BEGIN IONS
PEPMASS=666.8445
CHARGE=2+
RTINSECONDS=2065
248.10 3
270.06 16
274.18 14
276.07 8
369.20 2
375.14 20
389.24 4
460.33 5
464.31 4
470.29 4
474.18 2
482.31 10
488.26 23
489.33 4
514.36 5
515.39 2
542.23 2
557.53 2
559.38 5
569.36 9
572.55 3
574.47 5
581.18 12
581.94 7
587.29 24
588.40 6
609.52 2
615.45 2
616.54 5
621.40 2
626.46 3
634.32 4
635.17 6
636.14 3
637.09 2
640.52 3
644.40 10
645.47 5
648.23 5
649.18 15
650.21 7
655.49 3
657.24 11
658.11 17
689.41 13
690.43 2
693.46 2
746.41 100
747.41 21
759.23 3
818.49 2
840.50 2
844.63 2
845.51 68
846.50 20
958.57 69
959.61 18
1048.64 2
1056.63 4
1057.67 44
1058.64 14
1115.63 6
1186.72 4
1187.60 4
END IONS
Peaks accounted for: 248.10: a2+, 276.07: b2+, 375.14: b3+, 470.29: b4-H2O+, 488.26: b4+, 489.33: b4+ 13C, 559.38: a5+, 569.36: b5-H2O+, 574.47: y5+, 587.29: b5+, 588.40: b5+ 13C, 626.46: b6-H2O+, 644.40: b6+, 645.47: b6+ 13C, 658.11: parent-H2O++, 689.41: y6+, 690.43: y6+ 13C, 746.41: y7+, 747.41: y7+ 13C, 845.51: y8+, 846.50: y8+ 13C, 958.57: y9+, 959.61: y9+ 13C, 1057.67: y10+, 1058.64: y10+ 13C, 1115.63: b10+, 1186.72: b11+, 1187.60: b11+ 13C
Candidates:
#1 TC(+71.04)VIVGDNELAK (confidence 0.99)
Mods: propionamide on C2; Calculated mass: 1331.6755 Da; Precursor error: -0.8 ppm; Explained intensity: 75%; Bonds covered: 8 of 11; Stretches of unproven order: T1-C2, N8-L10

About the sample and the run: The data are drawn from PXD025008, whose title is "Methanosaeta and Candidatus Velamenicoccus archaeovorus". enzyme=trypsin. Spectra were acquired by CID fragmentation; the instrument was LTQ Orbitrap Velos. Expect fragment mass errors of up to 0.5 m/z.